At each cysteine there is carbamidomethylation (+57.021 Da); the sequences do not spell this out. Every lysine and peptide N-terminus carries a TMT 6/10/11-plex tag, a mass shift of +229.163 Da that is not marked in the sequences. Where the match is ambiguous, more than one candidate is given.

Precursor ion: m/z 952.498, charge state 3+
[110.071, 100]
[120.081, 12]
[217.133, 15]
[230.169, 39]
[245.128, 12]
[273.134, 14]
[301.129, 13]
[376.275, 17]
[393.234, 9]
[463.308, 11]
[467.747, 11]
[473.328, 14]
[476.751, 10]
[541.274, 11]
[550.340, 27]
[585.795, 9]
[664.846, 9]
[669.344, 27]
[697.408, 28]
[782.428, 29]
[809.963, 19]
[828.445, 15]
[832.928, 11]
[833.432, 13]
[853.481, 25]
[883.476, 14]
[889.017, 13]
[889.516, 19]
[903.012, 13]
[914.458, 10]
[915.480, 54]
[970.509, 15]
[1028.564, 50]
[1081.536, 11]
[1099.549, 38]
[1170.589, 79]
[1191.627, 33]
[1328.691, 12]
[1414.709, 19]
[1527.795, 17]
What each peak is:
376.28  y_1
463.31  y_2
550.34  y_3
697.41  y_4
828.45  y_5
915.48  y_6
1028.56  y_7
1191.63  y_8
1328.69  y_9
664.85  y_9++
393.23  b_1
669.34  b_3
782.43  b_4
883.48  b_5
970.51  b_6
1099.55  b_7
1170.59  b_8
1414.71  b_10
1527.80  b_11
832.93  b_12++
914.46  b_13++
1081.54  b_7-H2O
217.13  int(PF-CO)
245.13  int(PF)
273.13  int(HY-CO)
301.13  int(HY)
110.07  Imm-H
120.08  Imm-F
230.17  intact tag
833.43  b_12++ isotope
Plausible peptides:
1. YFEITSEAPFLHYLSMFSSK | very strong, 99%
PTMs: only the fixed ones; Monoisotopic mass: 2854.4657 Da; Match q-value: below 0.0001; Protein: Coronin-1A (Coro1a, O89053); Position in protein: 294-313; Taxon: Mus musculus; Neutral mass: 2854.472 Da; Residues the ladder does not order: F2-E3, P9-F10

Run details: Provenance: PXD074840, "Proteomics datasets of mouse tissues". Species of origin: Mus musculus. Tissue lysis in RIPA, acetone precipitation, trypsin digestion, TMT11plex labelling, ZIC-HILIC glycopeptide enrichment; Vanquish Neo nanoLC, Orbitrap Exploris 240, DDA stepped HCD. Digestion was done with trypsin. MS/MS on Orbitrap Exploris 240, fragmentation by HCD.